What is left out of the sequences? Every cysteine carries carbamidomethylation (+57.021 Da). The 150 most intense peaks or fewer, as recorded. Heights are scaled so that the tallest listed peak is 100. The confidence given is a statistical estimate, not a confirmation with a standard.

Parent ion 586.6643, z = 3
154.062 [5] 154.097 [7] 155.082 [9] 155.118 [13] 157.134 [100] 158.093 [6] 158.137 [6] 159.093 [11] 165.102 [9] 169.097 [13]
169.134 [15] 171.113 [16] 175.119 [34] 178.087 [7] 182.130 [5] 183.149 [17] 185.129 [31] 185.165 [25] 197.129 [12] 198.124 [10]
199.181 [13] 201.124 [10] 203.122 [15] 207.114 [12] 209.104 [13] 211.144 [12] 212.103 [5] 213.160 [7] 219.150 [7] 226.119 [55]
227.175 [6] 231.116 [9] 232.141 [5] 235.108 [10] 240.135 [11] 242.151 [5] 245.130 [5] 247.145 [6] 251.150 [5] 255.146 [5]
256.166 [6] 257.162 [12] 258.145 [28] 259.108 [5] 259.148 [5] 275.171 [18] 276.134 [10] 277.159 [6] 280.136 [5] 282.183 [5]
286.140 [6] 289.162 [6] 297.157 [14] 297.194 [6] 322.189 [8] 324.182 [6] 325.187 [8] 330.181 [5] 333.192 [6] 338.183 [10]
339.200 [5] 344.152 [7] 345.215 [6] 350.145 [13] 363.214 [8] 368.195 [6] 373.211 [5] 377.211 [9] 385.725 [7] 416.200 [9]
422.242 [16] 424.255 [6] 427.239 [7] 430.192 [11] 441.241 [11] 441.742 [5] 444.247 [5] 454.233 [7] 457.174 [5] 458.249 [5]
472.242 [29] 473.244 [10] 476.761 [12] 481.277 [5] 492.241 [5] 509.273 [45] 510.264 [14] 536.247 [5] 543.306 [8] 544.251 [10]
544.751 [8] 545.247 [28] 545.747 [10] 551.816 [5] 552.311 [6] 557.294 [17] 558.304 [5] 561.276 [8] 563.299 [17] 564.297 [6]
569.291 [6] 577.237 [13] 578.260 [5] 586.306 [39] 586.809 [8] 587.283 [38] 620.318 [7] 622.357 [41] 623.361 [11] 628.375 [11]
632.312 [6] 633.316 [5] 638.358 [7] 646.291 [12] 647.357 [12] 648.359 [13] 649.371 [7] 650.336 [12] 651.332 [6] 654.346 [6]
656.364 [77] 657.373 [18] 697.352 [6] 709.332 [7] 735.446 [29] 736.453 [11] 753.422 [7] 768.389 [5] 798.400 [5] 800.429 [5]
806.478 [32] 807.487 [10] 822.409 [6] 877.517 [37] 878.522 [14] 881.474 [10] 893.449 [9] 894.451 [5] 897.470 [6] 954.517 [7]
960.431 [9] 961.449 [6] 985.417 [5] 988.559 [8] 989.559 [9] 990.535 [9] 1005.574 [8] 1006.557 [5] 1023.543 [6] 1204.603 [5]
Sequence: ALKEDVPQAALLSFQK - almost certain, 99%
Theoretical neutral mass: 1756.9723 Da | Precursor error: -0.7 ppm | Explained intensity: 41% | Bond coverage: 11 of 15 | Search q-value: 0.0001 | Protein: COP9 signalosome complex subunit 2 (101740323, A0A8R2DLF5) | Position in protein: 44-59 | Organism: Bombyx mori | Neutral mass: 1756.971 Da
Fragment assignments: a2 157.134, b6 656.364, y4 509.273, y5 622.357, y8 877.517, y7 806.478, b2 185.129, int(KEDV) 472.242, y6 735.446, y2-NH3 258.145, b6 iso1 657.373, y2 275.171, b5 557.294, y3 422.242, int(PQA) 297.157, y8 iso1 878.522, b9 2+ 476.761, y2-H2O 257.162, y6 iso1 736.453, y5 iso1 623.361, b8 2+ 441.241, int(KEDV) iso1 473.244, y7 iso1 807.487, b8 881.474, b7 2+ 377.211, y10-NH3 2+ 543.306, int(VPQ) 325.187, y9 1005.574, b7 753.422, b6-H2O 638.358, int(PQAA) 368.195, b10 1023.543, a2 iso1 158.137, int(AAL) 256.166, b4-H2O 424.255, b8 2+ iso1 441.742, y2-NH3 iso1 259.148, int(PQAAL) 481.277, y10 2+ 551.816

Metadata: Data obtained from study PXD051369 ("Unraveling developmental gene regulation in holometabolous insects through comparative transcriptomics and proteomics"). Organism: Bombyx mori. The sample: material: whole animal; time: egg, freshly laid (white); stage: egg. Peptides were produced with trypsin as the protease. Fragmentation: HCD; instrument: Orbitrap Exploris 480.